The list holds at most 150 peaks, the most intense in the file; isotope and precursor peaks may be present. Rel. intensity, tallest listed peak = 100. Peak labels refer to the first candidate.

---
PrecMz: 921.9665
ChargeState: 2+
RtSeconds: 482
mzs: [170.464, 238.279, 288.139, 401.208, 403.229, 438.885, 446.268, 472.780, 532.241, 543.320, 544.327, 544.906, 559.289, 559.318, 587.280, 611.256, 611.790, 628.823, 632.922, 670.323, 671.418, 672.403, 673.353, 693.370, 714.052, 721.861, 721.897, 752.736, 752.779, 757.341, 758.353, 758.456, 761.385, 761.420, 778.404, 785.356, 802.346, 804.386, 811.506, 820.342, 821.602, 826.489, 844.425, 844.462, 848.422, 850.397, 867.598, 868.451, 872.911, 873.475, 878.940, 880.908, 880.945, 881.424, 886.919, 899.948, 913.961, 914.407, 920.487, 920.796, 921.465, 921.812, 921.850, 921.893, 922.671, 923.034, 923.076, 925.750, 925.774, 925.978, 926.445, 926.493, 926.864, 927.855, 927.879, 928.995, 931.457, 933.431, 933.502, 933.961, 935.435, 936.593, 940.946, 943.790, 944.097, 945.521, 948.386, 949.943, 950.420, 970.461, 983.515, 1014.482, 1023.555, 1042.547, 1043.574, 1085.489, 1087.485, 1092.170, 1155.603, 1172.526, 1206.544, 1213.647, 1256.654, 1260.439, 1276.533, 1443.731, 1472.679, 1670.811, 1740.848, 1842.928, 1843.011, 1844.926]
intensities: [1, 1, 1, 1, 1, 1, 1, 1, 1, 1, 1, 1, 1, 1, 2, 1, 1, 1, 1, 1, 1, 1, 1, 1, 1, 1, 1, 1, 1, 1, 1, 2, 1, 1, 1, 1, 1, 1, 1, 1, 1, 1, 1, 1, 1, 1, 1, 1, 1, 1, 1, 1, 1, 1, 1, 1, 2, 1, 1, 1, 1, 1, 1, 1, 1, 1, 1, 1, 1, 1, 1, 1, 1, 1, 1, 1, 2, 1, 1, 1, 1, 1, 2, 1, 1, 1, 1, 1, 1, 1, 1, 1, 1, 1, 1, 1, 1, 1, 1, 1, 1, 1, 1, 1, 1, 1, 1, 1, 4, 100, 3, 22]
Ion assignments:
- 446.268: y4
- 543.320: y5 +P
- 671.418: y6 +K
- 758.456: y7 +S
- 873.475: y8 +D
- 1155.603: y11 +NPA
- 1256.654: y12 +T
- 628.823: y12^2
- 721.861: y14^2 +GE
- 778.404: y15^2 +L
- 288.139: b2 +[Carbamidomethyl]-VM
- 587.280: b5 +LGE
- 970.461: b9
- 1085.489: b10 +D
- 1172.526: b11 +S
- 926.493: y9-18
- 1023.555: y10-18
- 670.323: b6-18
- 785.356: b7-17
- 881.424: b8-18
- 559.289: a5
- 1842.928: parent
Rank 1: [Carbamidomethyl]-VMLGETNPADSKPGTIR
Confidence: 35%
Next best: none of these - 65%
Precursor neutral mass: 1841.918 Da

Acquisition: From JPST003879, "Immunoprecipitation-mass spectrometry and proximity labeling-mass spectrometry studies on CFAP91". Origin (species): Mus musculus. Sample conditions: method: nanoLC-MS/MS, timsTOF Pro. The digesting enzyme was trypsin.